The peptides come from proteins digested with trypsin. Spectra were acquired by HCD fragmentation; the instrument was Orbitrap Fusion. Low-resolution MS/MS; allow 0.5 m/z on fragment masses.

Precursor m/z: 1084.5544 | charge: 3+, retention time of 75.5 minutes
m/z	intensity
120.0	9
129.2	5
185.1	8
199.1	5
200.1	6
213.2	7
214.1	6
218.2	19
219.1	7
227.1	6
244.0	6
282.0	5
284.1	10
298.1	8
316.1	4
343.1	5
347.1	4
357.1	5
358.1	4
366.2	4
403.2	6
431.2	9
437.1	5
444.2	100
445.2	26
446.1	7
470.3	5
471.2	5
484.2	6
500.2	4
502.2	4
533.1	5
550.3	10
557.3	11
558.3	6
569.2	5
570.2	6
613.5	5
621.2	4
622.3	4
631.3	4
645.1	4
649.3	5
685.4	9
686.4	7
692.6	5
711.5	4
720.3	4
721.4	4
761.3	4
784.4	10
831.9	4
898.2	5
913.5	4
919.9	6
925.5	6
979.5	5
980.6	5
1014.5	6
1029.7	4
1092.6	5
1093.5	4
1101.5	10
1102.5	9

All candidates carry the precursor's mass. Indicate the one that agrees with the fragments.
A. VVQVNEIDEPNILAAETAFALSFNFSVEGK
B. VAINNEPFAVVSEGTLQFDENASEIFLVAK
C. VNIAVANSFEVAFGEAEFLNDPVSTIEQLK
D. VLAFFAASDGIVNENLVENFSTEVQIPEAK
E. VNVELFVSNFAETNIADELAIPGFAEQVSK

Pick D, VLAFFAASDGIVNENLVENFSTEVQIPEAK. Matched b and y ions by option: 2 for A, 3 for B, 5 for C, 17 for D and 1 for E.

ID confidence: high
Explained peaks: 218.2 = y2 +AK; 347.1 = y3 +E; 444.2 = y4 +P; 557.3 = y5 +I; 685.4 = y6 +Q; 784.4 = y7 +V; 913.5 = y8 +E; 1014.5 = y9 +T; 1101.5 = y10 +S; 213.2 = b2 +VL; 284.1 = b3 +A; 431.2 = b4 +F; 649.3 = b6 +FA; 720.3 = b7 +A; 979.5 = b10 +SDG; 1092.6 = b11 +I; 200.1 = y2-H2O; 631.3 = b6-H2O; 185.1 = a2; 550.3 = a5; 120.0 = immonium F; 445.2 = y4 13C; 1093.5 = b11 13C